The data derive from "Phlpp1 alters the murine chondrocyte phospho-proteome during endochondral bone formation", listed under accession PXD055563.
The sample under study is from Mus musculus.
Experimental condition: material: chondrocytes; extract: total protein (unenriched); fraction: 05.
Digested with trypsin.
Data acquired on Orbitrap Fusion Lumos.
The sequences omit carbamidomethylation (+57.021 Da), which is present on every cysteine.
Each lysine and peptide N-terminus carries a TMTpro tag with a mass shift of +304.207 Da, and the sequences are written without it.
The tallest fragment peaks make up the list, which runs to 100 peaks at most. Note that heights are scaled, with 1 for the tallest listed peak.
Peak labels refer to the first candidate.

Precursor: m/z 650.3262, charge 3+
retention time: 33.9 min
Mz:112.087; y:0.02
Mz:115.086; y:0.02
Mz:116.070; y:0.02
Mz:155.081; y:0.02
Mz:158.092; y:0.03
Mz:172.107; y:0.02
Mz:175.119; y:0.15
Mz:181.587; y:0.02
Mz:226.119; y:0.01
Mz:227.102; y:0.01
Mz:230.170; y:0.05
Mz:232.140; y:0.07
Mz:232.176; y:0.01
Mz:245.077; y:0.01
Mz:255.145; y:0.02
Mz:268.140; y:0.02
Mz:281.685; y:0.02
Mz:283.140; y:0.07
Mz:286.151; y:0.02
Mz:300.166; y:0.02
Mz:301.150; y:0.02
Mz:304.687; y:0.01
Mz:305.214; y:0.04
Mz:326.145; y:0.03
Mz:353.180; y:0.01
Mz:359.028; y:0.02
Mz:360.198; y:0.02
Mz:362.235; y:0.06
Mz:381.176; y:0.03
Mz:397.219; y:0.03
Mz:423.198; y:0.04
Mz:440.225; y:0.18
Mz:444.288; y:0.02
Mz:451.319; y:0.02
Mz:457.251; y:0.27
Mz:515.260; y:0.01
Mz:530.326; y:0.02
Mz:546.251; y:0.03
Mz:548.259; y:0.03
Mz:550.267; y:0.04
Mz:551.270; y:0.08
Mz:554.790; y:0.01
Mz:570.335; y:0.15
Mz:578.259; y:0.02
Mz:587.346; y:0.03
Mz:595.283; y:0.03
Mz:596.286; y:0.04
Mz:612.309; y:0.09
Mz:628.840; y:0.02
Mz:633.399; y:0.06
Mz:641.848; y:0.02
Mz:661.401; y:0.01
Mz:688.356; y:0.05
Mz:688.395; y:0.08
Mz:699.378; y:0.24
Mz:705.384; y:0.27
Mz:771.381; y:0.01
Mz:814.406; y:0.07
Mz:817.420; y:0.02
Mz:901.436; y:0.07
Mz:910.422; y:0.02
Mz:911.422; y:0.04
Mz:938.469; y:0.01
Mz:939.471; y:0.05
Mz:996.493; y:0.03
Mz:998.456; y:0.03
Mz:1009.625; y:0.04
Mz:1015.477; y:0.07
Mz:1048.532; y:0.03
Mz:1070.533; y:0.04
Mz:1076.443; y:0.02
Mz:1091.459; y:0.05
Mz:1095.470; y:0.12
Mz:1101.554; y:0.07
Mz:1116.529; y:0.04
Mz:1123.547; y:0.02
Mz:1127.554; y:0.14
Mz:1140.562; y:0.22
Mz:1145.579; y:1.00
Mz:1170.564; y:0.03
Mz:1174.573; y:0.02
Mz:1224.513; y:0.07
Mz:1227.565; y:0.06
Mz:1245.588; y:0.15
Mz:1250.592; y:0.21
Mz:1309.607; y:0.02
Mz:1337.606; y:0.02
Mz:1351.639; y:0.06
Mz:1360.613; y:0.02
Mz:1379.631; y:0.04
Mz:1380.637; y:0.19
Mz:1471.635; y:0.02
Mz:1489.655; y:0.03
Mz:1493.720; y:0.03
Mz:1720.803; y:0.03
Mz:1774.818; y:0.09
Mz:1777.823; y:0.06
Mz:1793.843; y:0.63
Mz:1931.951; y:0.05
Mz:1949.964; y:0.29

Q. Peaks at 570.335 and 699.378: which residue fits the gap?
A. The residue matching the gap of 129.043 is glutamate (E), residue mass 129.043.

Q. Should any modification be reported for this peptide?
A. None.

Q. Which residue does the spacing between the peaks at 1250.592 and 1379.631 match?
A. Subtraction gives 129.039, which matches the residue mass of glutamate (E) (129.043).

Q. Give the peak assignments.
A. 175.119 y1 | 360.198 y3 | 457.251 y4 | 570.335 y5 | 699.378 y6 | 814.406 y7 | 901.436 y8 | 1015.477 y9 | 1116.529 y10 | 705.384 b3 | 1048.532 b6 | 1250.592 b8 | 1379.631 b9 | 158.092 y1-NH3 | 286.151 y2-NH3 | 440.225 y4-NH3 | 998.456 y9-NH3 | 1227.565 y11-NH3 | 1471.635 y13-NH3 | 688.356 b3-NH3 | 1351.639 a9 | 283.140 int PGQ | 112.087 imm(R-NH3) | 305.214 whole tag

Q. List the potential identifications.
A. REDQTNSDELPGQR (very strong, 99%)
Probably mixed in: GPAGTPGPEGR, 2+, precursor 650.35. Ions: 232.140 y2 | 515.260 y5 | 530.326 b3 | 587.346 b4 | 612.309 y6 | 688.395 b5 | 938.469 y10